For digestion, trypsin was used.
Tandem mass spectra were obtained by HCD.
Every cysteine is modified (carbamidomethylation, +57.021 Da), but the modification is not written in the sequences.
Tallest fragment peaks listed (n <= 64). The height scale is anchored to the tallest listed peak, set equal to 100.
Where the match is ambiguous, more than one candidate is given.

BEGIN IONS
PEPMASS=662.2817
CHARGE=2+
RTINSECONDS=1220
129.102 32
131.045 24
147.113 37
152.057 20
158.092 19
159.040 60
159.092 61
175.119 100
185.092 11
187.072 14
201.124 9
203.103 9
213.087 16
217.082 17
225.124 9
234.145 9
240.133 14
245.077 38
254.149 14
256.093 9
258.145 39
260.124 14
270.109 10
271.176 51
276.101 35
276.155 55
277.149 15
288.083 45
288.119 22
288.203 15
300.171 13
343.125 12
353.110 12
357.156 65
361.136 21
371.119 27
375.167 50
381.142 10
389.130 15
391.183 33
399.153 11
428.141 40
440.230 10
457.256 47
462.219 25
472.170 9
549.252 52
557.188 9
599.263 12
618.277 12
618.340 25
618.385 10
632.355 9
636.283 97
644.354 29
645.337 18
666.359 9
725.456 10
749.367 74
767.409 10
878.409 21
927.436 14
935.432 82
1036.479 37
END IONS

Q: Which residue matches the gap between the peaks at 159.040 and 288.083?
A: The spacing comes out at 129.043. That corresponds to glutamate (E), residue mass 129.043.

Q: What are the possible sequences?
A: (carb)-DETGELSSADEK
ID confidence: 99%
Competing matches: -

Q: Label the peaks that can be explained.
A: 129.102 = y1-H2O+ | 131.045 = a1+ | 147.113 = y1+ | 159.040 = b1+ | 187.072 = internal-GE | 201.124 = internal-LS | 217.082 = internal-DE-CO | 245.077 = internal-DE | 258.145 = y2-H2O+ | 270.109 = internal-ETG-H2O | 276.155 = y2+ | 288.083 = b2+ | 288.119 = internal-ETG | 361.136 = a3+ | 371.119 = b3-H2O+ | 389.130 = b3+ | 391.183 = y3+ | 428.141 = b4-H2O+ | 462.219 = y4+ | 549.252 = y5+ | 557.188 = b5-H2O+ | 618.277 = y6-H2O+ | 636.283 = y6+ | 749.367 = y7+ | 878.409 = y8+ | 935.432 = y9+ | 1036.479 = y10+

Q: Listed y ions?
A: y1, y2, y3, y4, y5, y6, y7, y8, y9 and y10.

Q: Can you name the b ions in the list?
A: b1, b2 and b3.